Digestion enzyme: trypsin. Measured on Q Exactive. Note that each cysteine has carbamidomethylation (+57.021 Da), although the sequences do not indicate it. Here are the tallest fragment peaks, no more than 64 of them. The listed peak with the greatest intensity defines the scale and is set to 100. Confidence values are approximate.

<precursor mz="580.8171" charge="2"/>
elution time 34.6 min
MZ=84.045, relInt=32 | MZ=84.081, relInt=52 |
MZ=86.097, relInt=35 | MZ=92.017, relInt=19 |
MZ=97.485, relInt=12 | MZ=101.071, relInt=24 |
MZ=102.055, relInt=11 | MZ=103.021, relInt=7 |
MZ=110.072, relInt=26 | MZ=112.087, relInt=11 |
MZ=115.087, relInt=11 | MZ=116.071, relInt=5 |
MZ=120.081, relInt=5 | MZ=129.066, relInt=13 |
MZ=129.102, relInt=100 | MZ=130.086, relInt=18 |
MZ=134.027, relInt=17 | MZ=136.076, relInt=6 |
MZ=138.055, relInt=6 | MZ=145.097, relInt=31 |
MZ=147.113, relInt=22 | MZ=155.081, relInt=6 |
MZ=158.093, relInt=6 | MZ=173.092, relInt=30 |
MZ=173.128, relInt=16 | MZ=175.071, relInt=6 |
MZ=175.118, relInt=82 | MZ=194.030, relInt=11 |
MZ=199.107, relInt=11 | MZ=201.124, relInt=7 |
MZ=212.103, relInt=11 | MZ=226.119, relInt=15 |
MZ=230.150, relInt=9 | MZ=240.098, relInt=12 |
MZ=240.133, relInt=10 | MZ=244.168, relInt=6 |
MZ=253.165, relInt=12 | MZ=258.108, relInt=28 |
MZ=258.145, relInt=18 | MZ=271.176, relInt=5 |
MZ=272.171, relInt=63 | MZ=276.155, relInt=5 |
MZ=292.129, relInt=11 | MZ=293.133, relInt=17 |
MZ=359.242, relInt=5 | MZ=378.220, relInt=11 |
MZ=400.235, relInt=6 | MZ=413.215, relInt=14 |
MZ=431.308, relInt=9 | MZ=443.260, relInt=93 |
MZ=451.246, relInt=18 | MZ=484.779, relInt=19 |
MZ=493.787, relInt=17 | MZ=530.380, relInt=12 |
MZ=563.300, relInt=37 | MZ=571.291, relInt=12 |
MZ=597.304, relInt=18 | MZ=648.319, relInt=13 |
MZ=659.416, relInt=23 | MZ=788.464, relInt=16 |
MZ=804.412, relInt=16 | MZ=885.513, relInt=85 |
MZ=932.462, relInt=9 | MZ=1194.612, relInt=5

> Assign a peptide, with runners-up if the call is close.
{"SSTPEEVKKR": "99%"}

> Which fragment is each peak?
y1 (175.118), y3 (431.308), y4 (530.380), y5 (659.416), y6 (788.464), y7 (885.513), y7^2 (443.260), y8^2 (493.787), b2 (175.071), y1-NH3 (158.093), y8-H2O^2 (484.779), b3-H2O (258.108), immonium E-H2O (84.045), immonium K-NH3 (84.081), immonium E (102.055), immonium R-NH3 (112.087)